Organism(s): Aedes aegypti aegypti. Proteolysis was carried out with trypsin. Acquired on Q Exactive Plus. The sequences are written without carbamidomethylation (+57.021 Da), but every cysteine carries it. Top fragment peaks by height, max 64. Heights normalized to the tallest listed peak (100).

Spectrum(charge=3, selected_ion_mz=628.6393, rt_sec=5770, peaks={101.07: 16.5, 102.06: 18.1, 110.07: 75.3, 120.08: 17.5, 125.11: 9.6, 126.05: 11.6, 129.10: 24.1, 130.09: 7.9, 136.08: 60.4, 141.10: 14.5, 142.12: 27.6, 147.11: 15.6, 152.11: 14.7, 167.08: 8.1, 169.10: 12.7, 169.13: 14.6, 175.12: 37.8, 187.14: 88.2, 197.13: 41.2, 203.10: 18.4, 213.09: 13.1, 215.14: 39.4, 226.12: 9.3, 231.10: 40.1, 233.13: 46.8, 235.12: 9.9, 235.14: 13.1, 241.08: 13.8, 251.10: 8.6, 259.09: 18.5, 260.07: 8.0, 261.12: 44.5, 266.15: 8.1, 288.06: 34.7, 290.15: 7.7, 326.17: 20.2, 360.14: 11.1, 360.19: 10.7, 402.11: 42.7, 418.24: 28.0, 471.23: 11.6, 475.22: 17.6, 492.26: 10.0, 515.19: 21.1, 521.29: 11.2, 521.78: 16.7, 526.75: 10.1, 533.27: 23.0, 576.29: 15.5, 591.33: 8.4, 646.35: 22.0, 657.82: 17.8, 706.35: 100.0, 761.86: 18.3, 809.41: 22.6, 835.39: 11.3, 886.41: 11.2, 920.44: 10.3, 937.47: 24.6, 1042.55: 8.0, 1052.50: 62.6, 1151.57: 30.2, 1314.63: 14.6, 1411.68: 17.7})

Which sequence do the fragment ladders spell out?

Charge 3+ and m/z 628.6393 put the neutral mass of the precursor at 1882.896 Da.

y series (read from the C-terminus; start 19.018, water plus a proton):
y1 175.12: +156.10 = R
y2 290.15: +115.03 = D
y3 418.24: +128.09 = K
y4 533.27: +115.03 = D
y5 646.35: +113.08 = L/I
y6 809.41: +163.06 = Y
y7 937.47: +128.06 = Q
y8 1052.50: +115.03 = D
y9 1151.57: +99.07 = V
y10 1314.63: +163.06 = Y
y11 1411.68: +97.05 = P
Delta (MH+ - last y): 472.22 = an unresolved gap

Reading, N- to C-terminus: [gap 472.22]PYVDQYLDKDR (unresolved stretches are given as masses). L is written for L/I.

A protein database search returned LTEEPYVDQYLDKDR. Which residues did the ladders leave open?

472.22 Da is LTEE, whose residues add up to 472.217.
The whole peptide comes to 1882.895 Da, against 1882.896 measured.

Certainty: confident
Labelled peaks: 101.07: imm Q; 102.06: imm E; 136.08: imm Y; 175.12: y1; 187.14: a2; 197.13: b2-H2O; 203.10: internal-TE-CO; 213.09: internal-TE-H2O; 215.14: b2; 231.10: internal-TE; 233.13: internal-PY-CO; 241.08: internal-EE-H2O; 259.09: internal-EE; 261.12: internal-PY; 290.15: y2; 326.17: b3-H2O; 360.14: internal-TEE; 360.19: internal-PYV; 418.24: y3; 475.22: internal-PYVD; 526.75: y8++; 533.27: y4; 576.29: y9++; 646.35: y5; 657.82: y10++; 706.35: y11++; 761.86: y12-H2O++; 809.41: y6; 835.39: y13++; 920.44: y7-NH3; 937.47: y7; 1052.50: y8; 1151.57: y9; 1314.63: y10; 1411.68: y11